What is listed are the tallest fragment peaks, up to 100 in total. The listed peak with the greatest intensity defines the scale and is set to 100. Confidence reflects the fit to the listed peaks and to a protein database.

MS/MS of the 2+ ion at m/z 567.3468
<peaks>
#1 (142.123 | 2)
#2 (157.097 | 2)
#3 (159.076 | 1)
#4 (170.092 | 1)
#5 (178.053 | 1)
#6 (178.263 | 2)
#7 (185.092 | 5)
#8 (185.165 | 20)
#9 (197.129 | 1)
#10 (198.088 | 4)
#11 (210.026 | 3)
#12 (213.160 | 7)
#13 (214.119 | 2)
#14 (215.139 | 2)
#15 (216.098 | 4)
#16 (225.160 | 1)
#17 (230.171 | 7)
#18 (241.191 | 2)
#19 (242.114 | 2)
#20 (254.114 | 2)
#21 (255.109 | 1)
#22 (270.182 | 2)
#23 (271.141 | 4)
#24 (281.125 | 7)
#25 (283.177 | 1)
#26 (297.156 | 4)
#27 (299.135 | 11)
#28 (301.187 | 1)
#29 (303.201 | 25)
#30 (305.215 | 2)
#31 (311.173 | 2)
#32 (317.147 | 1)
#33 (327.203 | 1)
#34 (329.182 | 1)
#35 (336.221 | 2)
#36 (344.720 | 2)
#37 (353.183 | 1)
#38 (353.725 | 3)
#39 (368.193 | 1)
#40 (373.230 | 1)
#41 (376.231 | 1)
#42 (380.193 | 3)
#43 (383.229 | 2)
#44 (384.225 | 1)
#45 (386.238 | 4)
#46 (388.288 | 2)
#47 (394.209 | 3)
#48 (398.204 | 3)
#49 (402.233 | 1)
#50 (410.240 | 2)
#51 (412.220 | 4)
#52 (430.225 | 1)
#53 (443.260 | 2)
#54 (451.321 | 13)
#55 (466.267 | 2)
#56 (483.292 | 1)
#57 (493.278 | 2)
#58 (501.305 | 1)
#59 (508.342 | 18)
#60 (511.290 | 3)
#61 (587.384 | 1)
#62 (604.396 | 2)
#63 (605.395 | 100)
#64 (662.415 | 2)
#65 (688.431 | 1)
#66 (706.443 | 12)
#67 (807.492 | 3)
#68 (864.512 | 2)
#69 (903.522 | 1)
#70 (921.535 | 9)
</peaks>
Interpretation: LVGGTTPGK(+304.21)
P(correct): 99%
Modifications: a TMTpro tag on K9
Calculated mass: 1132.6777 Da
Mass error: +1.2 ppm
Explained intensity: 62%
Bonds covered: 7 of 8
Order taken from the database: L1-V2
Peak annotations: y1 451.321; y2 508.342; y3 605.395; y4 706.443; y4²⁺ 353.725; y5 807.492; y6 864.512; y7 921.535; b2 213.160; b3 270.182; b4 327.203; y3-H2O 587.384; y4-H2O 688.431; y4-H2O²⁺ 344.720; y7-H2O 903.522; b5-H2O 410.240; b6-H2O 511.290; a2 185.165; internal-VG 157.097; internal-GT 159.076; internal-GGT-H2O 198.088; internal-VGG 214.119; internal-GGT 216.098; internal-GGTT 317.147; intact tag 305.215

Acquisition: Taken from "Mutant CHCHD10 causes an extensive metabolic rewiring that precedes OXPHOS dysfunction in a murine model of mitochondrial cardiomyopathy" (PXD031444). Sample species: Mus musculus. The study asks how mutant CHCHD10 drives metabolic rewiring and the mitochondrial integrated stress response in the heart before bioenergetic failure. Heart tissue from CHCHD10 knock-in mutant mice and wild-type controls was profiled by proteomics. Sample conditions: material: heart. The proteins were cleaved with trypsin. Measured on Orbitrap Fusion Lumos (HCD).